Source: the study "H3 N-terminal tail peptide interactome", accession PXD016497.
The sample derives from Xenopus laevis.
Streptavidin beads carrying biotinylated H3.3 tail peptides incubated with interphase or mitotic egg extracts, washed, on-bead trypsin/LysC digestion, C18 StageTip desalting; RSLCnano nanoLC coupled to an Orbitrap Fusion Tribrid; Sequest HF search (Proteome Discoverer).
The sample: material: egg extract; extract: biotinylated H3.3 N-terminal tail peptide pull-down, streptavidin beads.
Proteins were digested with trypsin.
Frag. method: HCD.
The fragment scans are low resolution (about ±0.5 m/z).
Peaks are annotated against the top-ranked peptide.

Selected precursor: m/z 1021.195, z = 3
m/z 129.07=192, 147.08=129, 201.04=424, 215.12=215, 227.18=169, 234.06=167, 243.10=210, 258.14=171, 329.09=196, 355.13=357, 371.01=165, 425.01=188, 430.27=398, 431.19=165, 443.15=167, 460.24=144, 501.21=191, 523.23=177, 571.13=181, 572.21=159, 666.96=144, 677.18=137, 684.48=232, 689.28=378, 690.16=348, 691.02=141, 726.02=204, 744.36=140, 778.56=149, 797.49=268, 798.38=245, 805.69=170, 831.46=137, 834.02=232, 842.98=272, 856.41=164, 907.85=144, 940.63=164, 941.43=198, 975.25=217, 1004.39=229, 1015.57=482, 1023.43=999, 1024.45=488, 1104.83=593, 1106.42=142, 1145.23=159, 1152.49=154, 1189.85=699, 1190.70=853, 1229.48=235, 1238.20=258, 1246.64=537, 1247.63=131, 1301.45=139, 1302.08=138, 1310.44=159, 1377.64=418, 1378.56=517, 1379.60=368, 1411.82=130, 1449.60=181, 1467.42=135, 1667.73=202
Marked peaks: 147.08 [y1+] | 234.06 [y2+] | 430.27 [y4+] | 501.21 [y5+] | 797.49 [y8+] | 1023.43 [y10+] | 1152.49 [y11+] | 1377.64 [y14+] | 689.28 [y14++] | 975.25 [y19++] | 1104.83 [y22++] | 1189.85 [y24++] | 1246.64 [y25++] | 831.46 [y25+++] | 1310.44 [y26++] | 940.63 [y28+++] | 243.10 [b2+] | 443.15 [b4+] | 571.13 [b5+] | 684.48 [b6+] | 941.43 [b9+] | 842.98 [b16++] | 129.07 [y1-H2O+] | 834.02 [b16-H2O++] | 215.12 [a2+] | 1015.57 [parent-H2O+++] | 1024.45 [y10+ iso1]
Interpretation: ELAEQLGLSTADKEKAPGAEPEPAQAPVSK
Certainty: confident
Modifications: none
Formula: C132H217N35O48
Bonds covered: 15 of 29
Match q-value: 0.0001
Protein match: Eukaryotic translation initiation factor 3 subunit G-B (eif3g-b, Q641B2)
Location: 168-197
Observed mass: 3060.563 Da
Residues whose order the peaks leave open: E1-L2, A3-E4, G7-L8, T10-A11, D12-A16, P17-A19, P21-E22, P23-Q25, P27-V28